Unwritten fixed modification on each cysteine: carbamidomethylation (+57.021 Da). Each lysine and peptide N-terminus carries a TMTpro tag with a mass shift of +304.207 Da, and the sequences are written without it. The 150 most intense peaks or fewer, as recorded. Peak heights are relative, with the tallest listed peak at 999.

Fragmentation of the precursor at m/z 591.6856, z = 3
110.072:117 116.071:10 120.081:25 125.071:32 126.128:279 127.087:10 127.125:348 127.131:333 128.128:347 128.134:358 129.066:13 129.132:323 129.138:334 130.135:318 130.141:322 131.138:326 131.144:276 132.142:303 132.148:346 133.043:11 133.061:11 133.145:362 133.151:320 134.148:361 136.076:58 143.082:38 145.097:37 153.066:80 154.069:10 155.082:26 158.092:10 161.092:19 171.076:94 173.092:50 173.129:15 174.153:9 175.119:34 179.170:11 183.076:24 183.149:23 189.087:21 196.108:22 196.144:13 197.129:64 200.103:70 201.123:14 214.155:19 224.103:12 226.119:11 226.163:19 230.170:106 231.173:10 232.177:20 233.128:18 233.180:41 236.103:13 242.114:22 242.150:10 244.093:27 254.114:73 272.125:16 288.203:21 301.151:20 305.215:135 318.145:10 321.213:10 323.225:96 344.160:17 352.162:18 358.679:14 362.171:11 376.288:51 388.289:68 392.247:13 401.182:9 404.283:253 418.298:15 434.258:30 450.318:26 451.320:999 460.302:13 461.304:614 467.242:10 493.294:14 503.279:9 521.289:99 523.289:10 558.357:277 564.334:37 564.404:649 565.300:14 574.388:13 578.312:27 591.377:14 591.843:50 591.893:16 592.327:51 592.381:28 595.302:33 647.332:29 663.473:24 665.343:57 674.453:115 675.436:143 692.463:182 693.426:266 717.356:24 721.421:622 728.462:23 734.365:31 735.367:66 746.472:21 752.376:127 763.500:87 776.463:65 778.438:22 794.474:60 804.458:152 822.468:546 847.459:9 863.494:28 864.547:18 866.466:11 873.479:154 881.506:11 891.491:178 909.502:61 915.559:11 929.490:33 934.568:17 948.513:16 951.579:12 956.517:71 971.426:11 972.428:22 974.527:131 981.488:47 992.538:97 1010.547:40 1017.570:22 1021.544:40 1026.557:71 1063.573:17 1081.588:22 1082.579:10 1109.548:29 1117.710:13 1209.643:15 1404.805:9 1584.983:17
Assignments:
126.128	reporter ion
127.087	int. GP-CO
127.125	reporter ion
127.131	reporter ion
128.128	reporter ion
128.134	reporter ion
129.132	reporter ion
129.138	reporter ion
130.135	reporter ion
130.141	reporter ion
131.138	reporter ion
131.144	reporter ion
132.142	reporter ion
132.148	reporter ion
133.145	reporter ion
133.151	reporter ion
134.148	reporter ion
136.076	Y immonium
145.097	int. TA-CO
155.082	int. GP
161.092	int. TS-CO
171.076	int. TS-H2O
173.092	int. TA
189.087	int. TS
200.103	int. AQ
214.155	int. QL-CO
226.163	y1(2+)
242.150	int. QL
301.151	int. TAQ
305.215	intact tag
318.145	int. GPY
344.160	int. PYT-H2O
362.171	int. PYT
376.288	a1
404.283	b1
451.320	y1
461.304	b2
558.357	b3
564.404	y2
674.453	y3-H2O
675.436	y3-NH3
692.463	y3
693.426	a4
721.421	b4
746.472	y4-NH3
763.500	y4
794.474	a5
804.458	b5-H2O
822.468	b5
864.547	y5
881.506	a6
891.491	b6-H2O
909.502	b6
951.579	y6
992.538	b7-H2O
1010.547	b7
1063.573	b8-H2O
1081.588	b8
1209.643	b9
Shortlist:
  VGPYTSTAQLK: 0.99
Modified residues: only the fixed ones
Molecular formula: C68[13C]14H135N15[15N]4O23
Bonds covered: 10 of 10
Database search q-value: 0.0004
Protein match: Obscurin-like (LOC103050996, A0A9F5N7B2)
Residues: 781-791
Observed mass: 1772.035 Da

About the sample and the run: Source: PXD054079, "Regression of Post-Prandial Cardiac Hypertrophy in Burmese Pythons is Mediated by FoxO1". Source species: Python bivittatus. Sample conditions: material: heart ventricle tissue; mixed: pooled feeding timepoints (TMT multiplex). Peptides were generated by digestion with trypsin. The spectra were recorded on Q Exactive HF-X. The software merged each recognised isotope cluster into one peak at charge 1.